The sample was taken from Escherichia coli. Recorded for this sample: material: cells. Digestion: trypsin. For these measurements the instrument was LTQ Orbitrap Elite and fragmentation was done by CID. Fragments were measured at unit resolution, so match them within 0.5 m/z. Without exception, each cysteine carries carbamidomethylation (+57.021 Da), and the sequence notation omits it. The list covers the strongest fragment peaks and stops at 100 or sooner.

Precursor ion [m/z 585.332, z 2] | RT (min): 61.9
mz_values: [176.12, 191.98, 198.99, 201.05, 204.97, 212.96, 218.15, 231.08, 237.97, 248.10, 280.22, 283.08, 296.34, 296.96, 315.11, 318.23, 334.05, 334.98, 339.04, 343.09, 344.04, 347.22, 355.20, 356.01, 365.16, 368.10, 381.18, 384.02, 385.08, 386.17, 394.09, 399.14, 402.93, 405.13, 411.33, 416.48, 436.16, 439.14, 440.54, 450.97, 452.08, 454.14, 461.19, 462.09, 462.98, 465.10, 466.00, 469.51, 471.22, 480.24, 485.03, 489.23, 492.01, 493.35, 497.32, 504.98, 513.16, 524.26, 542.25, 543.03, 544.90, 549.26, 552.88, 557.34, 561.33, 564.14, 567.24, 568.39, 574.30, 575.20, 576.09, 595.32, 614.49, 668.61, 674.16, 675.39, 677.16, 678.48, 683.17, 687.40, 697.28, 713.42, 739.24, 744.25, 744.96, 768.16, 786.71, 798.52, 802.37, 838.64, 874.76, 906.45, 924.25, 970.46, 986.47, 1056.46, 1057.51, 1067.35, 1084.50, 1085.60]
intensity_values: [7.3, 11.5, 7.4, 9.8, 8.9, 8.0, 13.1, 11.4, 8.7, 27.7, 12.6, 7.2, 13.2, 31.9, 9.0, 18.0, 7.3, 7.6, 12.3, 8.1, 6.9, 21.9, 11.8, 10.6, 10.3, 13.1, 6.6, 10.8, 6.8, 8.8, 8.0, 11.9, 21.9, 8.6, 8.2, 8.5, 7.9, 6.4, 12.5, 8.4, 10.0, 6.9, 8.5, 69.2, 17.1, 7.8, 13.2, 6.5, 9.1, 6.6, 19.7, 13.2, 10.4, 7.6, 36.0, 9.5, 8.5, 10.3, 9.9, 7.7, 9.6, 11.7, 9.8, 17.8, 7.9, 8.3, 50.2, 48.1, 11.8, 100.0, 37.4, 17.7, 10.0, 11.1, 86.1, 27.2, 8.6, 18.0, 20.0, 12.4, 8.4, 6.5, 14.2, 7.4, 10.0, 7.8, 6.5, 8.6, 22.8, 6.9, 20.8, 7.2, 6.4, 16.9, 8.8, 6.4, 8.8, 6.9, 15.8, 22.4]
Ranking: no confident match